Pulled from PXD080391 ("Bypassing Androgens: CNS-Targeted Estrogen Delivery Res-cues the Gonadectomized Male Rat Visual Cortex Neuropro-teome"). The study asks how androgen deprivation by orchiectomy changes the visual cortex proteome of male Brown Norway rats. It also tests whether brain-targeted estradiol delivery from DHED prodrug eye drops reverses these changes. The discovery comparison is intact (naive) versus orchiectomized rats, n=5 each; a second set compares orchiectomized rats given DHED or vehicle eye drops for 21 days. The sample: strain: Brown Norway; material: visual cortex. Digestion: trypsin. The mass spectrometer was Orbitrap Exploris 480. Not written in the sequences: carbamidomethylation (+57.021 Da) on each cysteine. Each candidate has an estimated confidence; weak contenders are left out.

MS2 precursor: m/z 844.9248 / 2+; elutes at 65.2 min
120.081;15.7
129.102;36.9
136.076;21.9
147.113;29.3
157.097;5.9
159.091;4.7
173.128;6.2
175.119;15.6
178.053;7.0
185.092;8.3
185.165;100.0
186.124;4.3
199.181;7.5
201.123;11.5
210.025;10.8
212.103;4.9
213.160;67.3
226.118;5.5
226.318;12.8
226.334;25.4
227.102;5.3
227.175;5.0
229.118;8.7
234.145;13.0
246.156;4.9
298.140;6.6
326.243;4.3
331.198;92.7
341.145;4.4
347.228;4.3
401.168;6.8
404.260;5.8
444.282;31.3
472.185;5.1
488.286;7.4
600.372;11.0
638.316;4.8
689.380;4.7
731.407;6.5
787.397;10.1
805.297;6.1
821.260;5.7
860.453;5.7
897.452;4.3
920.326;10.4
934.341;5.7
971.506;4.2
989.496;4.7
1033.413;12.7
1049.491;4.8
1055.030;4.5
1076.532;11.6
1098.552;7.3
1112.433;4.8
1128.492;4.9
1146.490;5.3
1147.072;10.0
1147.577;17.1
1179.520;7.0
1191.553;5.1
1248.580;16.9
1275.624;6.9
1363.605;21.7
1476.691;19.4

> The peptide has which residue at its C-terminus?
K, lysine.

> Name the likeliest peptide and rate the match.
VILDGDSEEMGVIPSK, very strong, 99%

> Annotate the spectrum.
a2 = 185.165, y3 = 331.198, b2 = 213.160, y1-H2O = 129.102, y4 = 444.282, y1 = 147.113, y13 = 1363.605, y14 = 1476.691, y12 = 1248.580, y2 = 234.145, y10 = 1076.532, int. LD-CO = 201.123, y6 = 600.372, int. LD = 229.118, int. PS = 185.092, int. IL-CO = 199.181, int. LDGD = 401.168, y7 = 731.407, int. GV = 157.097, y8 = 860.453, b11 = 1146.490, y11 = 1191.553, int. IL = 227.175, b11-H2O = 1128.492, y9 = 989.496, b3 = 326.243

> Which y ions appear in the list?
y1, y2, y3, y4, y6, y7, y8, y9, y10, y11, y12, y13 and y14.

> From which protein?
Disks large homolog 2 (Dlg2, Q63622), residues 584 to 599.

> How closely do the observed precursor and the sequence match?
Since the calculated m/z is 844.9242, the error works out to +0.7 ppm.

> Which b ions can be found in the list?
b2, b3 and b11.